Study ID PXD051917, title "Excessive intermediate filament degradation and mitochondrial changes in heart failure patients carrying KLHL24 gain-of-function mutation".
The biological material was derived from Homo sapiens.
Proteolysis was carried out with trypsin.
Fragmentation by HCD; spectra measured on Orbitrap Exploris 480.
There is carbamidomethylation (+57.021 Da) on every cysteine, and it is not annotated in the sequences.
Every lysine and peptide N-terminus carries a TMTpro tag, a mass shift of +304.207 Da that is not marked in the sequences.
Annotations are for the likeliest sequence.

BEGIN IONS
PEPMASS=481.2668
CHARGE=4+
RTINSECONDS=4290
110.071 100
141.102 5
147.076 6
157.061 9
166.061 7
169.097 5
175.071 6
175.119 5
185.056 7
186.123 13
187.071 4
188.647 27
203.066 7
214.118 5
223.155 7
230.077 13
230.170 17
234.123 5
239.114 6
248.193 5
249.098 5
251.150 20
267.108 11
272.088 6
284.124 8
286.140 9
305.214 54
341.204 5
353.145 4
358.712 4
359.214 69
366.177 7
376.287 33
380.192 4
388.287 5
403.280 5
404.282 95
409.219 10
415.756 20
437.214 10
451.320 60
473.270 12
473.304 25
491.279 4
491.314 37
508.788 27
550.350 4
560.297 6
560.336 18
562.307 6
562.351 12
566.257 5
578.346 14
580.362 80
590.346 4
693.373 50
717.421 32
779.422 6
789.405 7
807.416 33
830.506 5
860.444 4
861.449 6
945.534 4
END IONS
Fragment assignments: 110.071 (immonium H), 404.282 (b(1)), 580.362 (y(2)), 359.214 (y(3)^2), 451.320 (y(1)), 305.214 (tag ion), 693.373 (b(4)), 491.314 (b(2)), 376.287 (a(1)), 807.416 (b(5)), 717.421 (y(3)), 508.788 (y(6)^2), 473.304 (b(2)-18), 415.756 (y(4)^2), 251.150 (int. LH), 560.336 (b(3)-18), 578.346 (b(3)), 186.123 (int. NV-28), 230.077 (int. DN), 473.270 (y(5)^2), 562.351 (y(2)-18), 267.108 (int. HE), 437.214 (int. ADLH), 157.061 (int. SS-18), 286.140 (int. VAD), 366.177 (int. DLH), 789.405 (b(5)-18), 223.155 (int. LH-28), 203.066 (int. SD), 185.056 (int. SD-18), 175.071 (int. SS), 147.076 (int. SS-28), 239.114 (int. HE-28), 779.422 (a(5)), 249.098 (int. HE-18), 830.506 (y(4)), 214.118 (int. NV), 187.071 (int. AD), 550.350 (a(3)), 945.534 (y(5)), 380.192 (int. LHE)
First choice: VSSDNVADLHEK (0.99)
Theoretical neutral mass: 1921.0402 Da
Intensity explained: 86%
Bond coverage: 11 of 11
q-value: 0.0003
Protein: Proteasome subunit beta type-5 (PSMB5, P28074)
Residues: 246-257
Protein's organism: Homo sapiens
Neutral mass: 1921.038 Da